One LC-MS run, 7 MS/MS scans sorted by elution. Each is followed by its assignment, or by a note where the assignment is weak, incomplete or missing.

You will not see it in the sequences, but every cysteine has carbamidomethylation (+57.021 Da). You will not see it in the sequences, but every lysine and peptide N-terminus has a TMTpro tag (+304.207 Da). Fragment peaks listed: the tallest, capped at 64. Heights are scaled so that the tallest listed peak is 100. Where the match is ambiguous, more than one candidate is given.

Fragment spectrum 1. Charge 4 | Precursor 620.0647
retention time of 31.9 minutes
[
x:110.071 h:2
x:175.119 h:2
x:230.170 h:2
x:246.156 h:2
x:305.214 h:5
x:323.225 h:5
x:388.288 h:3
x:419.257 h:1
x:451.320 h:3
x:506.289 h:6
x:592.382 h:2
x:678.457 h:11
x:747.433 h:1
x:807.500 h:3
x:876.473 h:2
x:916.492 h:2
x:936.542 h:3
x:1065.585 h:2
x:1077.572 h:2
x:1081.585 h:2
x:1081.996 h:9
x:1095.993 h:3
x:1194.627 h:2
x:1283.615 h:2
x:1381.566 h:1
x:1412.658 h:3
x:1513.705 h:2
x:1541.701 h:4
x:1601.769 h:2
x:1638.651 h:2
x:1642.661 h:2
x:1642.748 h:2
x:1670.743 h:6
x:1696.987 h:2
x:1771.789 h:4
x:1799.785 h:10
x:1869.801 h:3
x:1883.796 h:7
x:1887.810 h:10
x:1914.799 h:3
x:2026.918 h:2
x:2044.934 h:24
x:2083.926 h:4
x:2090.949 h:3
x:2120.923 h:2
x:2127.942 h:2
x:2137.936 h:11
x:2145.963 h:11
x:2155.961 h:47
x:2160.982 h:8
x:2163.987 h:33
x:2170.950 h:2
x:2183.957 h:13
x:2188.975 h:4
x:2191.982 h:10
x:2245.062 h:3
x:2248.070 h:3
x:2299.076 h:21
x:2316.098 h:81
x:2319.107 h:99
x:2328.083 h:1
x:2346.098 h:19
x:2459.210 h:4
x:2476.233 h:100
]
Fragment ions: nothing assigned
Putative peptide: no confident match

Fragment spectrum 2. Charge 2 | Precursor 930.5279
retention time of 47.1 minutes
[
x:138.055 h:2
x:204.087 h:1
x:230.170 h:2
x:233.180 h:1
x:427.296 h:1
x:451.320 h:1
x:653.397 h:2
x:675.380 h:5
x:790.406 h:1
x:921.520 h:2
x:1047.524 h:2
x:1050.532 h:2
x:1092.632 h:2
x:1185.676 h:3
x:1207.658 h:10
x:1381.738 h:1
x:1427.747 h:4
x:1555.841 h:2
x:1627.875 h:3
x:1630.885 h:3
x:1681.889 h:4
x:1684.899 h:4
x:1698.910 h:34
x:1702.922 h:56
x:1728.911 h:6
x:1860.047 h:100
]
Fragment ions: [(451.320, "y(1) +K"), (653.397, "y(3) +MA"), (790.406, "y(4) +D[Cation:Na]"), (1207.658, "b(5)"), (921.520, "precursor-18^2+"), (1860.047, "precursor")]
Putative peptide: GKFEDMAK + a sodium ion in place of a proton (+21.982 Da) (site open)
Est. probability: 40%

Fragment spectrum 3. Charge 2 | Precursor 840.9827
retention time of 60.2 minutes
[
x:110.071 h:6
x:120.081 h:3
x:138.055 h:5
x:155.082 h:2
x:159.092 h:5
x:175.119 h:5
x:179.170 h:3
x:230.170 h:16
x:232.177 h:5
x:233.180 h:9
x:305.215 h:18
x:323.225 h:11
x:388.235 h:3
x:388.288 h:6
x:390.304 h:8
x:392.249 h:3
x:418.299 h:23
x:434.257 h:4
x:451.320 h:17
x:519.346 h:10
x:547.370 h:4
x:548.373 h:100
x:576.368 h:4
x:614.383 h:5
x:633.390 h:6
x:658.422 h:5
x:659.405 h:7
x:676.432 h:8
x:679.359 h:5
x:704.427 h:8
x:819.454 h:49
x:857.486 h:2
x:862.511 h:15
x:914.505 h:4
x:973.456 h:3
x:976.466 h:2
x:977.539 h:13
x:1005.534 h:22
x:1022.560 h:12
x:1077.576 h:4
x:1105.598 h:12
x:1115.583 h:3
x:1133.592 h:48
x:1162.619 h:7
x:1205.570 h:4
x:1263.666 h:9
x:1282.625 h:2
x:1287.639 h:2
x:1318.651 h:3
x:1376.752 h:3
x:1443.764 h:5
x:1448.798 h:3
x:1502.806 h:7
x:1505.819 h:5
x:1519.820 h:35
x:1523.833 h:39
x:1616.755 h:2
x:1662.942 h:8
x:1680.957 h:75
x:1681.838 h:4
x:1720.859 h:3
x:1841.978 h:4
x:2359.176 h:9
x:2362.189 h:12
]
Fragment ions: [(451.320, "y(1) +K"), (548.373, "y(2) +P"), (676.432, "y(3) +Q"), (862.511, "y(4) +W"), (977.539, "y(5) +N[Deamidated]"), (1105.598, "y(7) +GA"), (1162.619, "y(8) +G"), (1263.666, "y(9) +T"), (418.299, "b(1) +L"), (519.346, "b(2) +T"), (576.368, "b(3) +G"), (633.390, "b(4) +G"), (704.427, "b(5) +A"), (819.454, "b(6) +N[Deamidated]"), (1005.534, "b(7) +W"), (1133.592, "b(8) +Q"), (658.422, "y(3)-18"), (659.405, "y(3)-17"), (1115.583, "b(8)-18"), (390.304, "a(1)"), (1680.957, "precursor"), (159.092, "W immonium"), (305.215, "intact tag")]
Putative peptide: LTGGAN[Deamidated]WQPK
Est. probability: 99%
Monoisotopic mass: 1679.9492 Da
Precursor mass error: +1.0 ppm

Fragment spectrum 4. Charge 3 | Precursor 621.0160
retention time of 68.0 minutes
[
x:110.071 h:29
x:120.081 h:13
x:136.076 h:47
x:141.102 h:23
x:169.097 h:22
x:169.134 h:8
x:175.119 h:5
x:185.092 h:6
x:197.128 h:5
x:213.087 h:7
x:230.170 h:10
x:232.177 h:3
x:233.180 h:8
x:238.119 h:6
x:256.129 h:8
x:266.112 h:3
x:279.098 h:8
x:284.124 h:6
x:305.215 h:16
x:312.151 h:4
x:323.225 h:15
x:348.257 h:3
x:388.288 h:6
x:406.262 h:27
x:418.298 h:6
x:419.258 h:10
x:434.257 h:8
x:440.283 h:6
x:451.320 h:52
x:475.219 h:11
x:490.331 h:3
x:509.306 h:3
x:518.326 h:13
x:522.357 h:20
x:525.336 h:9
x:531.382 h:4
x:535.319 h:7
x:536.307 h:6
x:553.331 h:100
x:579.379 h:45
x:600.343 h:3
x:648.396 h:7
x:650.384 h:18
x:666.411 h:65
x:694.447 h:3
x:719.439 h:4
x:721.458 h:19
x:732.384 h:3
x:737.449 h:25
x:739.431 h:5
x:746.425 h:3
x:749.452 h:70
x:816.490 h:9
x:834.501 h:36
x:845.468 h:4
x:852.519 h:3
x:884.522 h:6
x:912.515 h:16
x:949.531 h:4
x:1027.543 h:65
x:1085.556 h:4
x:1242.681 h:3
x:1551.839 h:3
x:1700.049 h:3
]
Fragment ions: [(451.320, "y(1) +K"), (522.357, "y(2) +A"), (579.379, "y(3) +G"), (666.411, "y(4) +S"), (737.449, "y(5) +A"), (834.501, "y(6) +P"), (949.531, "y(7) +D"), (406.262, "b(1) +T"), (553.331, "b(2) +F"), (650.384, "b(3) +P"), (749.452, "b(4) +V"), (912.515, "b(5) +Y"), (1027.543, "b(6) +D"), (648.396, "y(4)-18"), (719.439, "y(5)-18"), (816.490, "y(6)-18"), (535.319, "b(2)-18"), (525.336, "a(2)"), (721.458, "a(4)"), (884.522, "a(5)"), (141.102, "internal PA-28"), (169.097, "internal PA"), (169.134, "internal PV-28"), (185.092, "internal DP-28"), (197.128, "internal PV"), (213.087, "internal DP"), (238.119, "internal PAS-18"), (256.129, "internal PAS"), (279.098, "internal YD"), (284.124, "internal DPA"), (475.219, "internal PVYD"), (120.081, "F immonium"), (136.076, "Y immonium"), (305.215, "intact tag")]
Putative peptide: TFPVYDPASGAK
Est. probability: 99%
Monoisotopic mass: 1860.0278 Da
Precursor mass error: -0.9 ppm
Peptide ends: one end was not made by the enzyme

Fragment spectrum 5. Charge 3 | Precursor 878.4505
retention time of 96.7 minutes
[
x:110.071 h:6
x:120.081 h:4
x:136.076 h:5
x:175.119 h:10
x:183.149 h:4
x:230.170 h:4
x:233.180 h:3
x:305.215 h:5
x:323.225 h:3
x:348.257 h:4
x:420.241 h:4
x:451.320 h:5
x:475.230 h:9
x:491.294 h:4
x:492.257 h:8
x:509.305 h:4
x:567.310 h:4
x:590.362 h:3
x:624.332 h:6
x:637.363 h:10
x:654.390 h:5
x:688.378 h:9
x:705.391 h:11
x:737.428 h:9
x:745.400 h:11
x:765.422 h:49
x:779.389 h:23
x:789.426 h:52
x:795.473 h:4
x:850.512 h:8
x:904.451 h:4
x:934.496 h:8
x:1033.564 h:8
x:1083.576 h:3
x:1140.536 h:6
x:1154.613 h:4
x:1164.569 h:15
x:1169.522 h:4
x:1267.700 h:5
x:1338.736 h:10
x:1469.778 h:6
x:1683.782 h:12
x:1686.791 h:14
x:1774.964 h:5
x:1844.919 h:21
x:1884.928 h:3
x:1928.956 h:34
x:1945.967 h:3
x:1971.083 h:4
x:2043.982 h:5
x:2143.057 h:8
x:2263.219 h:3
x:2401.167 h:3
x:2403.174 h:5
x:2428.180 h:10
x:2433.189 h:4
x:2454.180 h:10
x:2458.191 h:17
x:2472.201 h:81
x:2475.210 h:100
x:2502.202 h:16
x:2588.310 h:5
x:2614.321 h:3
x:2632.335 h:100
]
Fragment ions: nothing assigned
Putative peptide: unassigned

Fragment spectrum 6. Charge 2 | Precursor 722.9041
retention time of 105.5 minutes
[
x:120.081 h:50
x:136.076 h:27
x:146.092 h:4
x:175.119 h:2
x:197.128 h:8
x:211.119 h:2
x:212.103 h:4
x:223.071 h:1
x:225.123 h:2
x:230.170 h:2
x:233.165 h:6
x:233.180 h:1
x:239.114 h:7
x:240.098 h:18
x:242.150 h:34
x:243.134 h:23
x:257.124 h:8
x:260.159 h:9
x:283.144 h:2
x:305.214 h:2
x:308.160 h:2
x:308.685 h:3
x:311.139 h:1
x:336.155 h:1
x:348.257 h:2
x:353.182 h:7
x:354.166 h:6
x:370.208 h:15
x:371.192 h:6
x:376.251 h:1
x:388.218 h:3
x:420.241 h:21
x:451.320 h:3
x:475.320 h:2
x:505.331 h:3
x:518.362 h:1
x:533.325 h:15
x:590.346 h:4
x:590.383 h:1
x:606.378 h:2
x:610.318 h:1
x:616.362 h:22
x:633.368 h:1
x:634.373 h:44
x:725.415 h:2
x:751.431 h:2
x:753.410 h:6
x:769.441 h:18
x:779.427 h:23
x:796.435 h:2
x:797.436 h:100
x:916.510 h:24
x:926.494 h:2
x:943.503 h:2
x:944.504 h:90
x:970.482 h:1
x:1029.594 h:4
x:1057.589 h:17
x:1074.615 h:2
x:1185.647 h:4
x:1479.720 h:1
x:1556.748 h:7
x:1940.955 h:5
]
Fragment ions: [(260.159, "y(2) +QL"), (388.218, "y(3) +Q"), (420.241, "b(1) +D"), (533.325, "b(2) +I"), (634.373, "b(3) +T"), (797.436, "b(4) +Y"), (944.504, "b(5) +F"), (1057.589, "b(6) +I"), (1185.647, "b(7) +Q"), (242.150, "y(2)-18"), (243.134, "y(2)-17"), (370.208, "y(3)-18"), (371.192, "y(3)-17"), (616.362, "b(3)-18"), (779.427, "b(4)-18"), (926.494, "b(5)-18"), (505.331, "a(2)"), (606.378, "a(3)"), (769.441, "a(4)"), (916.510, "a(5)"), (1029.594, "a(6)"), (257.124, "internal QQ"), (283.144, "internal YF-28"), (311.139, "internal YF"), (120.081, "F immonium"), (136.076, "Y immonium"), (305.214, "intact tag")]
Putative peptide: DITYFIQQL
Est. probability: 99%
Monoisotopic mass: 1443.7934 Da
Precursor mass error: +0.2 ppm
Peptide ends: one end was not made by the enzyme

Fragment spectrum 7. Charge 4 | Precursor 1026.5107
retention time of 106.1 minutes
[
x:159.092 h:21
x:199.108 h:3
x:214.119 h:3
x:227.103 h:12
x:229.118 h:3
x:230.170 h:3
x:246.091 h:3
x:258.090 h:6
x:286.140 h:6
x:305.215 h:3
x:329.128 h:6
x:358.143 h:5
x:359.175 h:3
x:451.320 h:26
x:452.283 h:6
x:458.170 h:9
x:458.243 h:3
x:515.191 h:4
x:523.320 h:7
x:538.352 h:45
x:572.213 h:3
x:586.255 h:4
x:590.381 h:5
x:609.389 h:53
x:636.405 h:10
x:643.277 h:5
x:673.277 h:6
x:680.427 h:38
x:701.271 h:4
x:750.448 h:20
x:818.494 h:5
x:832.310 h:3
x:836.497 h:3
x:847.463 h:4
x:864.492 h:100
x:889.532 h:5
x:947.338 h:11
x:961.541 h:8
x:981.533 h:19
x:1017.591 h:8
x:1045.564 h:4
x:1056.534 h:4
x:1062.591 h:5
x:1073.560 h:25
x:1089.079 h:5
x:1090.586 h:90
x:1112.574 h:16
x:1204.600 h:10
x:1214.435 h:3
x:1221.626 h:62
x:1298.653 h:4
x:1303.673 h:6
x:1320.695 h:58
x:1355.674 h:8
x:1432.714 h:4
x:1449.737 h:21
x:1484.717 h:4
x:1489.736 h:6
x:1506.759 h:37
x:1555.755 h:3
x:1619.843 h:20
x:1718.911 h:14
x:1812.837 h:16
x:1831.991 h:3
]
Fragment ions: [(451.320, "y(1) +K"), (538.352, "y(2) +S"), (609.389, "y(3) +A"), (680.427, "y(4) +A"), (981.533, "y(6) +DW"), (1112.574, "y(7) +M"), (1298.653, "y(8) +W"), (1355.674, "y(9) +G"), (1484.717, "y(10) +E"), (1555.755, "y(11) +A"), (1812.837, "y(13) +PC"), (452.283, "b(1) +F"), (523.320, "b(2) +A"), (636.405, "b(3) +L"), (750.448, "b(4) +N"), (864.492, "b(5) +N"), (961.541, "b(6) +P"), (1090.586, "b(7) +E"), (1221.626, "b(8) +M"), (1320.695, "b(9) +V"), (1449.737, "b(10) +E"), (1506.759, "b(11) +G"), (1619.843, "b(12) +L"), (1718.911, "b(13) +V"), (1831.991, "b(14) +L"), (847.463, "b(5)-17"), (1073.560, "b(7)-17"), (1204.600, "b(8)-17"), (1303.673, "b(9)-17"), (1432.714, "b(10)-17"), (1489.736, "b(11)-17"), (836.497, "a(5)"), (1062.591, "a(7)"), (199.108, "internal PE-28"), (214.119, "internal NV"), (227.103, "internal PE"), (229.118, "internal VE"), (246.091, "internal MN"), (258.090, "internal PC"), (286.140, "internal VEG"), (329.128, "internal PCA"), (358.143, "internal PEM"), (359.175, "internal LMN"), (458.170, "internal PCAE"), (458.243, "internal VLMN"), (515.191, "internal PCAEG"), (586.255, "internal PEMVE"), (643.277, "internal PEMVEG"), (701.271, "internal PCAEGW"), (159.092, "W immonium"), (305.215, "intact tag")]
Putative peptide: FALNNPEMVEGLVLMNVNPCAEGWMDWAASK as its M+1 isotope
Est. probability: 95%
Monoisotopic mass: 4101.0118 Da

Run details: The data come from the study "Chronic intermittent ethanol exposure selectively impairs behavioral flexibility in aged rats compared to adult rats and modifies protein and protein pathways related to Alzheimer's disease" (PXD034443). The sample was sourced from Rattus norvegicus. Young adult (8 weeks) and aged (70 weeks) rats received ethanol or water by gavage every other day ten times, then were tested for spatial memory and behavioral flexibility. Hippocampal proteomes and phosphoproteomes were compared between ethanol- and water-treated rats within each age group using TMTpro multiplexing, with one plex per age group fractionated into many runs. Recorded for this sample: material: hippocampus; time: aged (70 weeks old at start); tmt mix: ethanol gavage and water gavage rats; fraction: 9. The protein sample was treated with trypsin for digestion. Data were collected on Q Exactive HF.